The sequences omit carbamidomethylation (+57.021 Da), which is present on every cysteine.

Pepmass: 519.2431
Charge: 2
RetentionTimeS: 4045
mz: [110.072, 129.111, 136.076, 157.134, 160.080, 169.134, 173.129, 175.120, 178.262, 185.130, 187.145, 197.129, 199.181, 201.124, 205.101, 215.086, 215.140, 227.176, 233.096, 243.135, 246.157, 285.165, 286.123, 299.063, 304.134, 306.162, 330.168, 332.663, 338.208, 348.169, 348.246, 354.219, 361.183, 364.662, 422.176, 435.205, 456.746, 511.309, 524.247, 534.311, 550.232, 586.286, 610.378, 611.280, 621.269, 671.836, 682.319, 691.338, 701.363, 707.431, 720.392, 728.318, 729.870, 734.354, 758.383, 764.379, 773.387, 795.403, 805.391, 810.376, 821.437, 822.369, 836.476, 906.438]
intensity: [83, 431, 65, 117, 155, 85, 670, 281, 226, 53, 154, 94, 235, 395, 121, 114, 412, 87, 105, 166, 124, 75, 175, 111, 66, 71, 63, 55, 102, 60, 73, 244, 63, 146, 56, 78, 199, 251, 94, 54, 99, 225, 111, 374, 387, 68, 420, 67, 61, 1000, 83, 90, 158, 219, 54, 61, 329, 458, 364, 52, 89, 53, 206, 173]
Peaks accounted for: 175.120 [y1 +R] | 306.162 [y2 +M] | 435.205 [y3 +E] | 550.232 [y4 +D] | 621.269 [y5 +A] | 734.354 [y6 +I] | 805.391 [y7 +A] | 906.438 [y8 +T] | 233.096 [b2 +MT] | 304.134 [b3 +A] | 215.086 [b2-H2O] | 286.123 [b3-H2O] | 205.101 [a2]
First choice: MTAIADEMR, probability 0.99
Modifications: none; Molecular formula: C41H72N12O15S2; Theoretical neutral mass: 1036.4682 Da; Explained intensity: 20%; Bonds covered: 8 of 8; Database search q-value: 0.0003; Taxon: Rhizobium etli

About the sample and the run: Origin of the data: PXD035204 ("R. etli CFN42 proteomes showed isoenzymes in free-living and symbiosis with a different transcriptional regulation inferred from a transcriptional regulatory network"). Taxon: Rhizobium etli CFN 42. Proteolytic enzyme: trypsin. Acquisition: HCD on LTQ.